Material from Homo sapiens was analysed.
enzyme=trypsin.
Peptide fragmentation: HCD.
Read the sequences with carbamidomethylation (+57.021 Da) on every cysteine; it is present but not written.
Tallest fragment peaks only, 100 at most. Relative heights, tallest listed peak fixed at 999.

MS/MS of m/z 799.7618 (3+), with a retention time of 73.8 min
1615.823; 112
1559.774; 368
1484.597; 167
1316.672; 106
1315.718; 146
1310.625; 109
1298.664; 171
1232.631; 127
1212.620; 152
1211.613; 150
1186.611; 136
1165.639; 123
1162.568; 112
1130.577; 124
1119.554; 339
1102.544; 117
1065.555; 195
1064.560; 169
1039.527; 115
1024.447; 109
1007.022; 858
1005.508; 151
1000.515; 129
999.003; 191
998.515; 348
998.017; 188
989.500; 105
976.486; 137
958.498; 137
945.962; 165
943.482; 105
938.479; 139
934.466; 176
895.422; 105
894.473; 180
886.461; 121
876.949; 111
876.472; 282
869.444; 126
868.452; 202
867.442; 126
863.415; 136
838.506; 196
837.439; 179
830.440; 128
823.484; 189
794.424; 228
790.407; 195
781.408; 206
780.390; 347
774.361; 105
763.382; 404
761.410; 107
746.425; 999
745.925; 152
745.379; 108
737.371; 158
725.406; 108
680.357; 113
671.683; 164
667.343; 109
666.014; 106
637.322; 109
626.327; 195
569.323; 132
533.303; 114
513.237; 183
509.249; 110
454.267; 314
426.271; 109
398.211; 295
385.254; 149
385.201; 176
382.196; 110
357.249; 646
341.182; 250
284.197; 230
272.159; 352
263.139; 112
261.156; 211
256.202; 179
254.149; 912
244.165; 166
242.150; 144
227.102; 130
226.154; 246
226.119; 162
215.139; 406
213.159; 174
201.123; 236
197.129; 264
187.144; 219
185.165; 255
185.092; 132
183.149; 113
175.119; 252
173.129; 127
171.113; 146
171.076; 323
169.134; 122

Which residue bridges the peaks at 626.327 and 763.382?
Peak-to-peak difference 137.055; matches histidine (H), residue mass 137.059.

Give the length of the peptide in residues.
21 residues in total.

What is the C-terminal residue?
Lysine (K)

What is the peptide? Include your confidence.
LTGIPKDLPETLNELHLDHNK
Certainty: 99%
Not ruled out: none in contention

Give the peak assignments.
187.144 a2 | 197.129 b2-H2O | 215.139 b2 | 244.165 a3 | 254.149 b3-H2O | 261.156 y2 | 272.159 b3 | 341.182 internal-PKD | 382.196 y6++ | 398.211 y3 | 454.267 internal-IPKD | 513.237 y4 | 626.327 y5 | 667.343 y11++ | 680.357 internal-PKDLPE | 725.406 b7 | 745.379 y6-H2O | 761.410 b14++ | 763.382 y6 | 780.390 y13++ | 838.506 b8 | 876.472 y7 | 958.498 y16++ | 998.017 y17-H2O++ | 998.515 y17-NH3++ | 1005.508 y8 | 1007.022 y17++ | 1102.544 y9-NH3 | 1119.554 y9 | 1165.639 b11 | 1232.631 y10 | 1316.672 y11-NH3 | 1559.774 y13

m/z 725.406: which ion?
You are looking at b7 at m/z 725.406, which corresponds to the first 7 residues (LTGIPKD), charge 1+.

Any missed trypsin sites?
1 missed: after K6.